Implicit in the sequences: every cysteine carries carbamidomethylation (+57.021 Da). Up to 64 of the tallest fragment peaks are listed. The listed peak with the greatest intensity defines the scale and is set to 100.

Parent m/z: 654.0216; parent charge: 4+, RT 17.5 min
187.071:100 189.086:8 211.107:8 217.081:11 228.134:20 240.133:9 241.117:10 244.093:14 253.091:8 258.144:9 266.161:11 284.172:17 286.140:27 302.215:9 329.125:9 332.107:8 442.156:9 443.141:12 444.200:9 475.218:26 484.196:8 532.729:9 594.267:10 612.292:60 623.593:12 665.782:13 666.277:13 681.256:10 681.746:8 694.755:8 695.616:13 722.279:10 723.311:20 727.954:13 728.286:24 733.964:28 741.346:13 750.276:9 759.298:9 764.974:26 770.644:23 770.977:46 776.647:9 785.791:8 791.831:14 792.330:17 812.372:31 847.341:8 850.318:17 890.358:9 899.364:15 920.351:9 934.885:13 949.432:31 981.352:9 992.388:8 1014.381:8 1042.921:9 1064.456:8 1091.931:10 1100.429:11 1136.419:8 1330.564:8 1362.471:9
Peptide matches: {"DAVQDTDASQHDHEDHAEPACHK": "99%"}
Calculated mass: 2612.0582 Da; Explained intensity: 69%; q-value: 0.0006; Observed mass: 2612.057 Da
Ions assigned:
284.172 y(2)
444.200 y(3)
612.292 y(5)
741.346 y(6)
812.372 y(7)
949.432 y(8)
475.218 y(8)^2+
1064.456 y(9)
532.729 y(9)^2+
1330.564 y(11)
665.782 y(11)^2+
723.311 y(12)^2+
791.831 y(13)^2+
899.364 y(15)^2+
934.885 y(16)^2+
623.593 y(16)^3+
992.388 y(17)^2+
1042.921 y(18)^2+
695.616 y(18)^3+
1100.429 y(19)^2+
733.964 y(19)^3+
776.647 y(20)^3+
187.071 b(2)
286.140 b(3)
266.161 y(2)-H2O
847.341 y(14)-NH3^2+
890.358 y(15)-H2O^2+
1091.931 y(19)-NH3^2+
728.286 b(7)-NH3
1014.381 b(10)-NH3
258.144 a(3)
189.086 internal DT-CO
217.081 internal DT
228.134 internal VQ
244.093 internal QD
253.091 internal HD
329.125 internal PAC
332.107 internal DTD
792.330 y(13)^2+ isotope

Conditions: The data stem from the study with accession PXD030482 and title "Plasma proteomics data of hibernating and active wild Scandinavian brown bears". Organism: Ursus arctos arctos. The digesting enzyme was trypsin. The instrument in this experiment was Q Exactive HF; ions were fragmented by HCD.